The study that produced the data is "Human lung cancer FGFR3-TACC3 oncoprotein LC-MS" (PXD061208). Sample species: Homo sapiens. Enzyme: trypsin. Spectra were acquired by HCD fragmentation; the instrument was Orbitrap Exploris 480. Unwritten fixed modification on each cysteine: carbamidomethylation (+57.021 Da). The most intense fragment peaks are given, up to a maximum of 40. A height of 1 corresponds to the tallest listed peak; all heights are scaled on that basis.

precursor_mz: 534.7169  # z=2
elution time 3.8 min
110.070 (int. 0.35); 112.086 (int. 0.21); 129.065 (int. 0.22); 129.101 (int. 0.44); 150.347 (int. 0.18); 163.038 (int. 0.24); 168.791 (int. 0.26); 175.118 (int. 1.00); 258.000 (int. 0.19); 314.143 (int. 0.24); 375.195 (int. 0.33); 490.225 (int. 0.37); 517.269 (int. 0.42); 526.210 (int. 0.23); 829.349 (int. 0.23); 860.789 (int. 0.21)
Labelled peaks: 175.118: y1, 375.195: y3, 490.225: y4, 314.143: y5++, 829.349: y7, 526.210: p-NH3++, 110.070: imm(H), 112.086: imm(R-NH3)
First choice: [Gln->pyro-Glu]-QQSDHDAER
ID confidence: 90%
Modified residues: cyclisation to pyroglutamate on the N-terminus
Molecular formula: C41H61N15O19
Bond coverage: 5 of 8
Source protein: Plectin (PLEC, Q15149)
Measured neutral mass: 1067.419 Da